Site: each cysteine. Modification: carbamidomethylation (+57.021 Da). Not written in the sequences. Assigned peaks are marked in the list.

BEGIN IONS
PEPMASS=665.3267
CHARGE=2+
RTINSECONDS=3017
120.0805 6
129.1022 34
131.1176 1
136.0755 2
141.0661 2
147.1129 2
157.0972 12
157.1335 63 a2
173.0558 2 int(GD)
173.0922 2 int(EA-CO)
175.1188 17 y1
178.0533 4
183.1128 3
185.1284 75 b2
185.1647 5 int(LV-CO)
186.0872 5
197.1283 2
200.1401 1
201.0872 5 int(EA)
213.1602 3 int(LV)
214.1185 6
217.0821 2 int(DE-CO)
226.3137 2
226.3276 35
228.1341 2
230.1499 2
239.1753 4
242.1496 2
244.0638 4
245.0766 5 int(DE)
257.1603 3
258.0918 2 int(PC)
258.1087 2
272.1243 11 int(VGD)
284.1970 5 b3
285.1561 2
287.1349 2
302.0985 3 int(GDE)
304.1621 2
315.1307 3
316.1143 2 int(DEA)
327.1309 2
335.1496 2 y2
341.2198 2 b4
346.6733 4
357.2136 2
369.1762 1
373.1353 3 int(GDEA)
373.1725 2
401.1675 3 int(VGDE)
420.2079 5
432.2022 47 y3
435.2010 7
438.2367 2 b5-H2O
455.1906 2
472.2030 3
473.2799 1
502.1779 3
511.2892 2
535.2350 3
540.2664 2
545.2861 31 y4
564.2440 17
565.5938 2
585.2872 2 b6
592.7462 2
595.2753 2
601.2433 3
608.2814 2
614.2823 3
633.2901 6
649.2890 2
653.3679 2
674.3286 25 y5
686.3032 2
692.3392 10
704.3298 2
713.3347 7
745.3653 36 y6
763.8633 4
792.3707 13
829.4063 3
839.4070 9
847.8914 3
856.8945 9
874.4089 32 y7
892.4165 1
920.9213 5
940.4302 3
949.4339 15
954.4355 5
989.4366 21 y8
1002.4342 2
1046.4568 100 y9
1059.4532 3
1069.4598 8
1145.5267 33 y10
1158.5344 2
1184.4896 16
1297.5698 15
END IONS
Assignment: ALVGDEAELPCR - very high
Mods: only the fixed ones
Formula: C55H92N16O20S
Mass error: -0.5 ppm
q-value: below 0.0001
Residues the ladder does not order: A1-L2
Another precursor seems to contribute: VGGAEGTKLDDDFKEMER (3+), giving b2 157.0972, b3 214.1185, b4 285.1561, y2 304.1621, y3 435.2010, y4 564.2440, y5 692.3392, y6 839.4070, y7 954.4355, y8 1069.4598, b12 1158.5344, y9 1184.4896, y10 1297.5698

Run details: In terms of species, the sample is from Rattus norvegicus. Sample conditions: strain: Brown Norway; material: visual cortex; treatment: orchiectomy. The peptides result from digestion with trypsin. Data acquired on Orbitrap Exploris 480.